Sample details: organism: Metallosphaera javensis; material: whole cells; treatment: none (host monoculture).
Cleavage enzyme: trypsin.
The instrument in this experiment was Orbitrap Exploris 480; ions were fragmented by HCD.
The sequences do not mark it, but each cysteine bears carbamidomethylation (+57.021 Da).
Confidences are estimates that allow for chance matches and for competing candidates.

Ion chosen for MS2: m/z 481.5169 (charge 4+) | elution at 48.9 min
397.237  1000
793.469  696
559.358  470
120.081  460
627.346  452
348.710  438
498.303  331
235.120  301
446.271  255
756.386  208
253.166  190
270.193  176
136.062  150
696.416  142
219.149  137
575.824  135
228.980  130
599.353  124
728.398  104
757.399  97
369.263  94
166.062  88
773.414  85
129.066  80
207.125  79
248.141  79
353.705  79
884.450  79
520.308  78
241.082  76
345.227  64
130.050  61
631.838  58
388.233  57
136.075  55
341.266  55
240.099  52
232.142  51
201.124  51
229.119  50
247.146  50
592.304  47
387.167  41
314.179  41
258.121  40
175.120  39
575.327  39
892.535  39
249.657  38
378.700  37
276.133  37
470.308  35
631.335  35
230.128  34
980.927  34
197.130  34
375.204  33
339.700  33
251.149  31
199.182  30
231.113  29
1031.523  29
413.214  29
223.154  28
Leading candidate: VR(me)VEEEQFVPHLTLGR, 90%
Monoisotopic mass: 1922.0374 Da
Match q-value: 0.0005
Observed mass: 1922.038 Da
Annotated peaks:
  120.081 immonium F
  175.120 y_1
  197.130 int(VP)
  201.124 int(VE-CO)
  207.125 int(PH-CO)
  219.149 int(FV-CO)
  223.154 int(HL-CO)
  229.119 int(VE)
  232.142 y_2
  235.120 int(PH)
  247.146 int(FV)
  248.141 int(QF-CO)
  249.657 b_4++
  251.149 int(HL)
  253.166 b_2-NH3
  270.193 b_2
  276.133 int(QF)
  314.179 b_5++
  339.700 y_6-H2O++
  341.266 a_3
  345.227 y_3
  348.710 y_6++
  369.263 b_3
  375.204 int(QFV)
  378.700 b_6++
  388.233 y_7-H2O++
  397.237 y_7++
  446.271 y_4
  470.308 a_4
  498.303 b_4
  520.308 y_9++
  559.358 y_5
  575.327 y_10-H2O++
  575.824 y_10-NH3++
  599.353 a_5
  627.346 b_5
  696.416 y_6
  728.398 a_6
  756.386 b_6
  793.469 y_7
  884.450 b_7
  892.535 y_8
  1031.523 b_8